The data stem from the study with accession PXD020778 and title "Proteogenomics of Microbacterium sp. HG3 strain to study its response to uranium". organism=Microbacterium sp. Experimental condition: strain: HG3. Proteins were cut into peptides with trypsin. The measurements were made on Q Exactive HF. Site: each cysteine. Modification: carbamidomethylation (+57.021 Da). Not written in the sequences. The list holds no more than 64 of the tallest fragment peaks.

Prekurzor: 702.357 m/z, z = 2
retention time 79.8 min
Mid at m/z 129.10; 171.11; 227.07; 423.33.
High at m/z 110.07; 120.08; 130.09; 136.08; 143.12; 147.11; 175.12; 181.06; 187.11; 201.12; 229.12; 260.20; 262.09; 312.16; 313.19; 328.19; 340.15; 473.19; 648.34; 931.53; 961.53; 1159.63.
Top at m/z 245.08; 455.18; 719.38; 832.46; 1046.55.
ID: EDIDVLAMQEIK
Estimated probability: 99%
Runners-up: -
PTMs: none | Molecular formula: C60H102N14O22S | Intensity explained: 71% | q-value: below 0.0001 | Measured neutral mass: 1402.699 Da | Stretches of unproven order: E1-D2, M8-E10
Annotated peaks: {"147.11": "y1", "260.20": "y2", "648.34": "y5", "719.38": "y6", "832.46": "y7", "931.53": "y8", "1046.55": "y9", "1159.63": "y10", "245.08": "b2", "473.19": "b4", "129.10": "y1-18", "130.09": "y1-17", "227.07": "b2-18", "340.15": "b3-18", "455.18": "b4-18", "201.12": "internal DI-28", "229.12": "internal DI", "328.19": "internal IDV"}